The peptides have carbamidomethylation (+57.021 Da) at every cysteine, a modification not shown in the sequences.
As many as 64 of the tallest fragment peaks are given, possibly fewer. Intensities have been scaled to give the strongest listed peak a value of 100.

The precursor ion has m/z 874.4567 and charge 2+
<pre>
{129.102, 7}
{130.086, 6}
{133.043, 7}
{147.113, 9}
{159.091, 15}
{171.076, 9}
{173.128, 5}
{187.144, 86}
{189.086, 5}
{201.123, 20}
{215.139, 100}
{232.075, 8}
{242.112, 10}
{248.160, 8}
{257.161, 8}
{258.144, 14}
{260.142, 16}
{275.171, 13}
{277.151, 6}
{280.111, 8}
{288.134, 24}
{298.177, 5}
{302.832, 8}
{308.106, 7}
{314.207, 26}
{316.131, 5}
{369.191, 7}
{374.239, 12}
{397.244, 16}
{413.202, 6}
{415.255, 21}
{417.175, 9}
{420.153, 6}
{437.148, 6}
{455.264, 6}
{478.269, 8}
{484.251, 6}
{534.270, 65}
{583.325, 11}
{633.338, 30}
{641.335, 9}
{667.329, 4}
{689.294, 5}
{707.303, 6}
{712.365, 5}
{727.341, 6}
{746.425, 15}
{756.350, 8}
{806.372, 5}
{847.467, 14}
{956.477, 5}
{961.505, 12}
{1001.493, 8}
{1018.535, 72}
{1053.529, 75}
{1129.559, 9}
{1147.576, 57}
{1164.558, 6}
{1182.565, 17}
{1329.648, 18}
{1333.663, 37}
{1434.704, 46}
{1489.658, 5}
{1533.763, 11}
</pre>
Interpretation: TLVTWEGNTLVCVQK
Confidence: firm
Precursor mass error: +0.8 ppm | Intensity explained: 72% | Bonds covered: 13 of 14 | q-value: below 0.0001 | Source protein: Retinol-binding protein 2 (Rbp2, Q08652)
Fragment annotation: 147.11 [y1 +K]; 275.17 [y2 +Q]; 374.24 [y3 +V]; 534.27 [y4 +C]; 633.34 [y5 +V]; 746.43 [y6 +L]; 847.47 [y7 +T]; 961.51 [y8 +N]; 1018.54 [y9 +G]; 1147.58 [y10 +E]; 1333.66 [y11 +W]; 667.33 [y11++]; 1434.70 [y12 +T]; 1533.76 [y13 +V]; 215.14 [b2 +TL]; 314.21 [b3 +V]; 415.26 [b4 +T]; 129.10 [y1-H2O]; 130.09 [y1-NH3]; 257.16 [y2-H2O]; 258.14 [y2-NH3]; 1129.56 [y10-H2O]; 397.24 [b4-H2O]; 583.33 [b5-H2O]; 712.37 [b6-H2O]; 187.14 [a2]; 173.13 [VT-CO internal]; 201.12 [VT internal]; 288.13 [TW internal]; 316.13 [WE internal]; 417.18 [TWE internal]; 133.04 [immonium C(cam)]; 159.09 [immonium W]
Likely interfering peptide: TSACFEPSLDYMVTK/2 at m/z 874.90, with 189.09 [b2]; 248.16 [y2]; 420.15 [b4]; 478.27 [y4]; 641.34 [y5]; 956.48 [y8]; 1053.53 [y9]; 1182.57 [y10]

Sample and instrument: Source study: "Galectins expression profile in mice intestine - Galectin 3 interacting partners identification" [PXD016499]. The origin of the sample is Mus musculus. Experimental condition: strain: C57BL/6; material: jejunum enterocytes. The protease here was trypsin. How were the ions fragmented? By HCD.